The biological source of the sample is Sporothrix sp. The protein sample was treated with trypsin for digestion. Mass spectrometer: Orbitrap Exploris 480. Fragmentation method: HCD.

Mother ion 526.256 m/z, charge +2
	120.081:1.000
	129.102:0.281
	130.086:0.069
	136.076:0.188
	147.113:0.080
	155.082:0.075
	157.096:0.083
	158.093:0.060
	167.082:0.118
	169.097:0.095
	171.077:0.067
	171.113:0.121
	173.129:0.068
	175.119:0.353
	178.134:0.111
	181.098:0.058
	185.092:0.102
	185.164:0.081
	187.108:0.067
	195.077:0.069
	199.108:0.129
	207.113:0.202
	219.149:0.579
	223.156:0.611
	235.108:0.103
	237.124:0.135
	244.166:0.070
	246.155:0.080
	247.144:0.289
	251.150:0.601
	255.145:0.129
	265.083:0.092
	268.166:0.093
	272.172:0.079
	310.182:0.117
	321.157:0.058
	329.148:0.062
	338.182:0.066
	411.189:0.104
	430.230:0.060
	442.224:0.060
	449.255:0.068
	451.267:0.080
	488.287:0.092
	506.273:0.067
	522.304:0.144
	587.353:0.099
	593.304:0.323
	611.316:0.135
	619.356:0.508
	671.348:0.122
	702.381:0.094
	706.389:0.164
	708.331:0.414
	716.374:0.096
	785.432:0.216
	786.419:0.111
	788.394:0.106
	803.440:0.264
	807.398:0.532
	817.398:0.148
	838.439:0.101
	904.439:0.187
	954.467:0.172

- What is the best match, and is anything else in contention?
  FSDDVIEAR
Est. probability: 0.99
Competing matches: none

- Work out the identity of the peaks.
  {"120.08": "imm. F", "158.09": "y1-NH3", "175.12": "y1", "207.11": "a2", "235.11": "b2", "246.16": "y2", "488.29": "y4", "587.35": "y5", "702.38": "y6", "817.40": "y7", "904.44": "y8"}